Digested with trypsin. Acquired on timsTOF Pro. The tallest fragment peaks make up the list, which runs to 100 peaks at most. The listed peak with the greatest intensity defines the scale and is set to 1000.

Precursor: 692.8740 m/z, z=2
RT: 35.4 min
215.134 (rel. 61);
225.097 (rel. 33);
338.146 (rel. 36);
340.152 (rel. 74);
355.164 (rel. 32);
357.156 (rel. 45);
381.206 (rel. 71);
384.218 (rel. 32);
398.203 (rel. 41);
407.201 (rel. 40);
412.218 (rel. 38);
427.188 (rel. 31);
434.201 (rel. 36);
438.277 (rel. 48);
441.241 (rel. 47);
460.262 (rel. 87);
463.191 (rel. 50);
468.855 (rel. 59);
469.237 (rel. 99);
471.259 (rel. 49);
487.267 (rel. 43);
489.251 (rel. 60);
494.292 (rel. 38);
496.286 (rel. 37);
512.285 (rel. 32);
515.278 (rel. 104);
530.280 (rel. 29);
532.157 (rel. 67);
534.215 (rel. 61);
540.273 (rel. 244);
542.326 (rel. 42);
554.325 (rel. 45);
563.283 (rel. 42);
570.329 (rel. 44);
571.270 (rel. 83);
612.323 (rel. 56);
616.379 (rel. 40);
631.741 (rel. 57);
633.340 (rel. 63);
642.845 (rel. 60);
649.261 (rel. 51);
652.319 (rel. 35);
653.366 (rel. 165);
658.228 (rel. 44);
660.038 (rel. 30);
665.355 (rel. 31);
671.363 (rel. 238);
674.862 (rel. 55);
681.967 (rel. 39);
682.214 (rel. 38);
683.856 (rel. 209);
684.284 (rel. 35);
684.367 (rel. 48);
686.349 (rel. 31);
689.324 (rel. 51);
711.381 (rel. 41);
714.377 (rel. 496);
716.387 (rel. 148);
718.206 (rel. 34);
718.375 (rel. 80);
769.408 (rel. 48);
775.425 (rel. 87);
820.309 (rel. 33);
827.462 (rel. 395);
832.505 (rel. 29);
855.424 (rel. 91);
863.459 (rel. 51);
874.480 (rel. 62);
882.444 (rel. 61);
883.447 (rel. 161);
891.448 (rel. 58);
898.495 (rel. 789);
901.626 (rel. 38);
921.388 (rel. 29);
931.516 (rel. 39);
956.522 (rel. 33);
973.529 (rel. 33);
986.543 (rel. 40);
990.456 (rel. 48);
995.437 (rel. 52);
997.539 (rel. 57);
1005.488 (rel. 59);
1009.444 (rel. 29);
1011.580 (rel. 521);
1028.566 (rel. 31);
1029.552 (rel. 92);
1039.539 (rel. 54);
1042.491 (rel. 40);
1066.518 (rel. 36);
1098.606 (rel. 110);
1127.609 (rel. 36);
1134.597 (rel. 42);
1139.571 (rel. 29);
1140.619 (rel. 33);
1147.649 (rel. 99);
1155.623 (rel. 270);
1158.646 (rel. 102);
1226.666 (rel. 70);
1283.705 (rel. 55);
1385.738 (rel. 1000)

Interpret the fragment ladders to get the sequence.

The 2+ precursor at m/z 692.8740 corresponds to a neutral mass of 1383.733 Da.

Starting from water plus a proton (19.018), the y series reads from the C-terminus:
y ion 381.206: +362.188 = residues left unassigned
y ion 494.292: +113.086 = L/I
y ion 714.377: +220.085 = a gap that could be G + Y
y ion 827.462: +113.085 = L/I
y ion 898.495: +71.033 = A
y ion 1011.580: +113.085 = L/I
y ion 1098.606: +87.026 = S
y ion 1155.623: +57.017 = G
y ion 1226.666: +71.043 = A
y ion 1283.705: +57.039 = G
MH+ minus the last y ion: 101.04 = T

The b series goes from the N-terminus, and its starting value is a proton (1.007):
b ion 671.363: +670.356 = residues left unassigned
b ion 891.448: +220.085 = a gap that could be G + Y

So far the sequence reads TGAGSLAL{220.085}L{362.188}, with masses in place of the unread parts. Read L as L or I.

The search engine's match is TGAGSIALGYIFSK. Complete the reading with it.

220.085 = GY (calculated 220.085)
362.188 = FSK (calculated 362.195)
Peptide mass: 1383.740 Da (calculated).

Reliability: very high
Fragment ions:
y(3): 381.206
y(8)-NH3++: 441.241
b(6)-H2O: 469.237
y(4): 494.292
b(7)-H2O: 540.273
y(13)-H2O++: 633.340
b(8)-H2O: 653.366
b(8): 671.363
precursor-H2O++: 683.856
precursor-NH3++: 684.367
y(6): 714.377
y(7): 827.462
a(10): 863.459
b(10): 891.448
y(8): 898.495
y(9): 1011.580
y(10): 1098.606
y(11): 1155.623
y(12): 1226.666
y(13): 1283.705